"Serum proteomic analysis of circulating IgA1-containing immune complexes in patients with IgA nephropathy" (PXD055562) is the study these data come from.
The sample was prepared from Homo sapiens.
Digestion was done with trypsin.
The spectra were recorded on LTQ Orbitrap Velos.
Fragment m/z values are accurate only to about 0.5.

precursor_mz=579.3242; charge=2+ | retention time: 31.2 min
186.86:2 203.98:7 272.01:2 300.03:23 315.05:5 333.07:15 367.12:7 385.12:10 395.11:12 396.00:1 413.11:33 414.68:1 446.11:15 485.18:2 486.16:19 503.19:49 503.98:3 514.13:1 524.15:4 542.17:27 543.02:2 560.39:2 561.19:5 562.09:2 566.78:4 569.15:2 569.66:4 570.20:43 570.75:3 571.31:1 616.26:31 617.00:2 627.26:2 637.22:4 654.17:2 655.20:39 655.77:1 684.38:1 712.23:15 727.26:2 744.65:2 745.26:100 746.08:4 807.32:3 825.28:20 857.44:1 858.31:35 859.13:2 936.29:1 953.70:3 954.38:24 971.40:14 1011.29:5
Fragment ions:
203.98: y2
333.07: y3
446.11: y4
503.19: y5
616.26: y6
745.26: y7
858.31: y8
971.40: y9
300.03: b3
413.11: b4
542.17: b5
655.20: b6
712.23: b7
825.28: b8
954.38: b9
1011.29: b10
315.05: y3-H2O
485.18: y5-H2O
727.26: y7-H2O
395.11: b4-H2O
524.15: b5-H2O
637.22: b6-H2O
807.32: b8-H2O
272.01: a3
385.12: a4
627.26: a6
486.16: y5-NH3 or y9++
570.20: p-H2O++
396.00: b4-H2O iso1
543.02: b5 iso1
746.08: y7 iso1
859.13: y8 iso1
First choice: ADLIEIGLEGK
Assignment confidence: 99%
Runners-up: none close
Modified residues: none
Chemical formula: C51H88N12O18
Precursor mass error: -0.1 ppm
Matched intensity: 92%
Backbone bonds with an ion: 9 of 10
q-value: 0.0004
Protein's organism: Homo sapiens
Measured neutral mass: 1156.634 Da
Order not shown by the fragments: A1-D2